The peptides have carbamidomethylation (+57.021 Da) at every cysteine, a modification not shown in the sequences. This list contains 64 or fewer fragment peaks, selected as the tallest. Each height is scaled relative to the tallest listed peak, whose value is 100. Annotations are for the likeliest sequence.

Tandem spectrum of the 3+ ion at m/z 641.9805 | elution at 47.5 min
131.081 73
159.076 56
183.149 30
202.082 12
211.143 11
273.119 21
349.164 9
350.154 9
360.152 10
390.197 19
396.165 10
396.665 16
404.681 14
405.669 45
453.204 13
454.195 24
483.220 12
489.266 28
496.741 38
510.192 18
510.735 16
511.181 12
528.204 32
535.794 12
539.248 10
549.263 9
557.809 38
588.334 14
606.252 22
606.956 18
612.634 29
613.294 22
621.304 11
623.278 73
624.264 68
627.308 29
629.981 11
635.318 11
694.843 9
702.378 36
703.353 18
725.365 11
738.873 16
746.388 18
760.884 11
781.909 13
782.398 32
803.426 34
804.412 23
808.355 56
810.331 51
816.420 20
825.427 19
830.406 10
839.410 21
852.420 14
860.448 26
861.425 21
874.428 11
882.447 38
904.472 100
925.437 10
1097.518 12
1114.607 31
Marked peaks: none
Assignment: no confident match

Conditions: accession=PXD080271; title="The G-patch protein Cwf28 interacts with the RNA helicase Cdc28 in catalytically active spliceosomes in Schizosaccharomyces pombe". Species sampled: Schizosaccharomyces pombe. The study asks which proteins associate with the essential fission yeast G-patch protein Cwf28, to place it within the spliceosome. Native Cwf28-containing complexes were isolated by tandem affinity purification from a TAP-tagged strain and identified by LC-MS/MS. Two biological replicates were each measured in technical duplicate, with no control pulldown. The sample: strain: h- cwf28-TAP::KanMX4; genotype: Cwf28 C-terminally TAP-tagged; material: tandem affinity purification eluate from cells; treatment: bait: Cwf28-TAP; medium: YE + 5S, 32 °C; extract: tandem affinity purification, tryptic digest. Protease: trypsin. Mass spectrometer LTQ Orbitrap Elite, fragmentation HCD.